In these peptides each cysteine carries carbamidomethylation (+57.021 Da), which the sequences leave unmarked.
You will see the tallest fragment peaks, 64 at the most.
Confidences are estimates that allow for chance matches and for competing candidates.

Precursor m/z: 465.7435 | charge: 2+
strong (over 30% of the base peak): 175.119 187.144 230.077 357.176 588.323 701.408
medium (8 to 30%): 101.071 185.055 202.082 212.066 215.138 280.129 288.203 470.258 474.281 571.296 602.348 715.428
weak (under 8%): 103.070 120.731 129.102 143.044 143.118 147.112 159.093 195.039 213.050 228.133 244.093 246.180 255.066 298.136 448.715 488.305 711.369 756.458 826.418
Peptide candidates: {"DNINWLR": "99%"}
Mods: none; Elemental formula: C41H63N13O12; Precursor mass error: +0.6 ppm; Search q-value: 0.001; Taxon: Homo sapiens; Residues whose order the peaks leave open: D1-N2
Peak assignments: 159.093 imm(W), 175.119 y1, 202.082 a2, 212.066 b2-H2O, 213.050 b2-NH3, 228.133 internal-NI, 230.077 b2, 288.203 y2, 474.281 y3, 571.296 y4-NH3, 588.323 y4, 701.408 y5

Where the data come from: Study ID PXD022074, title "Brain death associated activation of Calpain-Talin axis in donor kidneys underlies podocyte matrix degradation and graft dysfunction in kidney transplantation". The origin of the sample is Homo sapiens. Sample conditions: run type: fraction series; material: kidney cortex biopsy, pooled; fraction: gel slice 02. Enzymatic digestion was performed using trypsin. Acquired on Q Exactive HF.